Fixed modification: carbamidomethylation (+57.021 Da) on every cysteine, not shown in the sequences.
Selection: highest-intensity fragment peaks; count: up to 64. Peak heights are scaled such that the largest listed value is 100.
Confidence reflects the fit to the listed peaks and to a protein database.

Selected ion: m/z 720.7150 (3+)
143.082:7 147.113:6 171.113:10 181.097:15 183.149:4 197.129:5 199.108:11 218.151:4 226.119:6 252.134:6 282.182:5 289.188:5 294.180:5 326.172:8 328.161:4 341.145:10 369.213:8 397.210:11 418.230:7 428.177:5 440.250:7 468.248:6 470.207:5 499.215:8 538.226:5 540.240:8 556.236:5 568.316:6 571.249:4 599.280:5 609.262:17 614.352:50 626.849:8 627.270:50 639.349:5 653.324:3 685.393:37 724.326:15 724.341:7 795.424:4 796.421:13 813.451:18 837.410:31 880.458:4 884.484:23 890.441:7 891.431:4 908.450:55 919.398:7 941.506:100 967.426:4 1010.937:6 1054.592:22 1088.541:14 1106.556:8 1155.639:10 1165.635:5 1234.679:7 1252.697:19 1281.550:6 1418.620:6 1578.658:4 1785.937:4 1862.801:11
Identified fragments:
147.113 y1
218.151 y2
289.188 y3
418.230 y4
614.352 y6
685.393 y7
813.451 y8
884.484 y9
941.506 y10
1054.592 y11
1155.639 y12
1252.697 y13
626.849 y13++
428.177 b4
499.215 b5
556.236 b6
627.270 b7
724.326 b8
837.410 b9
908.450 b10
1106.556 b12
796.421 y8-NH3
1234.679 y13-H2O
538.226 b6-H2O
609.262 b7-H2O
890.441 b10-H2O
1088.541 b12-H2O
599.280 a7
880.458 a10
143.082 int. AA
171.113 int. IG
181.097 int. PT-H2O
197.129 int. PV
199.108 int. PT
226.119 int. PQ
282.182 int. API
326.172 int. PVE
328.161 int. GAQA
341.145 int. PQD
369.213 int. PTIG
397.210 int. APVE
440.250 int. PTIGA
468.248 int. PVEAA
540.240 int. PQDAGA
Rank 1: SPQDAGAPIAPTIGAQAPVEAAK - secure
Molecular formula: C94H154N26O32
Monoisotopic mass: 2159.1222 Da
Mass error: +0.4 ppm
Share of listed intensity explained: 87%
Bond coverage: 18 of 22
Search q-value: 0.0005
Termini: one end was not made by the enzyme

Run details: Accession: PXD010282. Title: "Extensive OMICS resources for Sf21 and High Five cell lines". Species listed for the study: Spodoptera frugiperda and Trichoplusia ni. Conditions of this sample: strain: High Five; material: cells; extract: tryptic peptides, high pH reversed-phase prefractionated; method: MaxQuant Andromeda peak list, HCD FTMS. Proteins were cut into peptides with trypsin. Fragments with a clear isotope pattern were recalculated as singly charged ions.